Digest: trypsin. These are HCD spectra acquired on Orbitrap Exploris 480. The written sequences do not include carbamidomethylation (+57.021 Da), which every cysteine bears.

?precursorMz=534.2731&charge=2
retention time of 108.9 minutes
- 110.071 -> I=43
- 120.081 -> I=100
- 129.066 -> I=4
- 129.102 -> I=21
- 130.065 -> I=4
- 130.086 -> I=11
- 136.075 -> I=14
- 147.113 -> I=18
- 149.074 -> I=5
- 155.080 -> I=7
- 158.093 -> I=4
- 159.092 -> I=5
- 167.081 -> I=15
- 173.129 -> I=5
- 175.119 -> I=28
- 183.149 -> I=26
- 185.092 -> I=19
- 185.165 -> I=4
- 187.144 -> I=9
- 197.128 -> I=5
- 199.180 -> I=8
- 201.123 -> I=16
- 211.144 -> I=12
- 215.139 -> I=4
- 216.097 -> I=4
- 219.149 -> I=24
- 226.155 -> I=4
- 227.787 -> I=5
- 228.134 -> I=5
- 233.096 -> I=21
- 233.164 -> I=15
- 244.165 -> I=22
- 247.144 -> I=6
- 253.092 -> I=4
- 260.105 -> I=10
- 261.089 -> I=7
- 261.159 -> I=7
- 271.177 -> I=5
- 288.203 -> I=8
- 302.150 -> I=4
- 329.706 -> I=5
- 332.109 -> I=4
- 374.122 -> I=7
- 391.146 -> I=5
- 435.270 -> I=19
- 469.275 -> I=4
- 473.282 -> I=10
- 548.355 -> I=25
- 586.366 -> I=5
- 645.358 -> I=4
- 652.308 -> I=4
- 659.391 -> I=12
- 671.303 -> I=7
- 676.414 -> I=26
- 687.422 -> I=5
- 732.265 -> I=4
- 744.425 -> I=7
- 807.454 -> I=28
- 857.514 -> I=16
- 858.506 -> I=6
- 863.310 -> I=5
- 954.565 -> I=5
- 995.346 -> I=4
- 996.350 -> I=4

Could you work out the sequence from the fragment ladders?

Neutral mass 1066.532 Da (precursor m/z 534.2731, 2+).

y ladder from the C-terminus, baseline water + proton = 19.018:
y1 175.119: +156.101 = R
y2 288.203: +113.084 = L/I
y3 435.270: +147.067 = F
y4 548.355: +113.085 = L/I
y5 676.414: +128.059 = Q
y6 807.454: +131.040 = M
Interval from the last y ion to the full peptide (MH+): 260.08 = a gap that could be E + M

What the steps support is [gap 260.08]MQLFLR; they leave the rest open. Mass does not tell L from I, so L stands for either.

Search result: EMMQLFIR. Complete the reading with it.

260.08 Da is EM, whose residues add up to 260.083.
The whole peptide comes to 1066.530 Da, against 1066.532 measured.

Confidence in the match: 99%
Labelled peaks:
175.119 → y1
288.203 → y2
435.270 → y3
548.355 → y4
676.414 → y5
807.454 → y6
261.089 → b2
158.093 → y1-NH3
271.177 → y2-NH3
659.391 → y5-NH3
374.122 → b3-H2O
233.096 → a2
391.146 → internal MMQ
120.081 → immonium F